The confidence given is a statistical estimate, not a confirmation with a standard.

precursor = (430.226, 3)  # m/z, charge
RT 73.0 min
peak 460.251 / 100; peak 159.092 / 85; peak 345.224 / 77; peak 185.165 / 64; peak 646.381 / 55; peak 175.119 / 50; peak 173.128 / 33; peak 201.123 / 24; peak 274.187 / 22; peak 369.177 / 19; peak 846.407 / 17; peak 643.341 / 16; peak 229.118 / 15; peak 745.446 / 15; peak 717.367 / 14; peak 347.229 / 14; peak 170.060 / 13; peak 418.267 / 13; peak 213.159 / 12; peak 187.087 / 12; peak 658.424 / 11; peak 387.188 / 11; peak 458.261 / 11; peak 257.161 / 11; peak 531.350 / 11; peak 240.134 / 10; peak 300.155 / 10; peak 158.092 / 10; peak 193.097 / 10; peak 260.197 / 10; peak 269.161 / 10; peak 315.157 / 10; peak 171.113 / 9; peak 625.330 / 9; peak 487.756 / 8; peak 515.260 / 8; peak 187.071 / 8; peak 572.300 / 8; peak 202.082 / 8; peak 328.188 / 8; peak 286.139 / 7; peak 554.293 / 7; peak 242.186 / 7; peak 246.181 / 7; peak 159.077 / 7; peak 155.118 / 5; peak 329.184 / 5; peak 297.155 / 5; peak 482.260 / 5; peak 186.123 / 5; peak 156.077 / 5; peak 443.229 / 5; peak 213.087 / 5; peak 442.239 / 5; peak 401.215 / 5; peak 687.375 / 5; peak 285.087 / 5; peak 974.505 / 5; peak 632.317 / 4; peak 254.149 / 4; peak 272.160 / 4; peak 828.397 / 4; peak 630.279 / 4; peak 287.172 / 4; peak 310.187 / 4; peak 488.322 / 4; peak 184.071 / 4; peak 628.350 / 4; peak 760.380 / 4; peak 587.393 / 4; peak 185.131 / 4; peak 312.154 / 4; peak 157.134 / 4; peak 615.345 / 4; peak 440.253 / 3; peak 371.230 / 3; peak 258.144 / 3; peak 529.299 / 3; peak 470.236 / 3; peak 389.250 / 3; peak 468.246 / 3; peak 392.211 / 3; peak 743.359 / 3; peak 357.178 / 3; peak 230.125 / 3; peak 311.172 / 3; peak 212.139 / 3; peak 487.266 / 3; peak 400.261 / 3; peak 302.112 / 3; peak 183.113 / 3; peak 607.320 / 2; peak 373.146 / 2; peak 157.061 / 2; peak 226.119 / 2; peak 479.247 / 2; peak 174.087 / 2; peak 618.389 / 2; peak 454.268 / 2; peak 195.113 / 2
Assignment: GGSLKEAWDAVR (almost certain)
Modified residues: none
Chemical formula: C56H89N17O18
Matched intensity: 58%
Cleavages seen: 10 of 11
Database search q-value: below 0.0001
Protein: Metallo-beta-lactamase family protein (SPO0683, Q5LVL7)
Position in protein: 254-265
Observed mass: 1287.656 Da
Identified fragments: {"y1-NH3": 158.092, "DA-CO internal": 159.077, "immonium W": 159.092, "AV internal": 171.113, "SL-CO internal": 173.128, "a3": 174.087, "y1": 175.119, "SL-H2O internal": 183.113, "b3-H2O": 184.071, "DA internal": 187.071, "SL internal": 201.123, "b3": 202.082, "KE-H2O internal": 240.134, "LK internal": 242.186, "y2-NH3": 257.161, "KE internal": 258.144, "y2": 274.187, "DAV internal": 286.139, "b4-H2O": 297.155, "WD internal": 302.112, "KEA-H2O internal": 311.172, "y5-NH3++": 315.157, "KEA internal": 329.184, "y3": 345.224, "LKE internal": 371.230, "y10+++": 392.211, "y4-H2O": 442.239, "y4-NH3": 443.229, "SLKE internal": 458.261, "y4": 460.251, "y8-NH3++": 479.247, "y8++": 487.756, "KEAW internal": 515.260, "b6-H2O": 554.293, "b6": 572.300, "y11-H2O++": 607.320, "a7": 615.345, "b7-H2O": 625.330, "b7": 643.341, "y6": 717.367, "y7-H2O": 828.397, "y7": 846.407, "y8": 974.505}
Likely co-fragmented peptide: LVDIASIK, charge 2, m/z 429.77; its peaks: b2 213.159, y2 260.197, b3 328.188, y3 347.229, y4 418.267, y5 531.350, y6 646.381, y7 745.446

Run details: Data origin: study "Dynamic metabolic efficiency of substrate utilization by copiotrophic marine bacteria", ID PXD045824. Organisms in this study: Alteromonas macleodii and Ruegeria pomeroyi DSS-3. Sample details: strain: DSS-3; material: cells; medium: glucose + acetate. Protease for the digest: trypsin. Analysis was carried out on Orbitrap Fusion.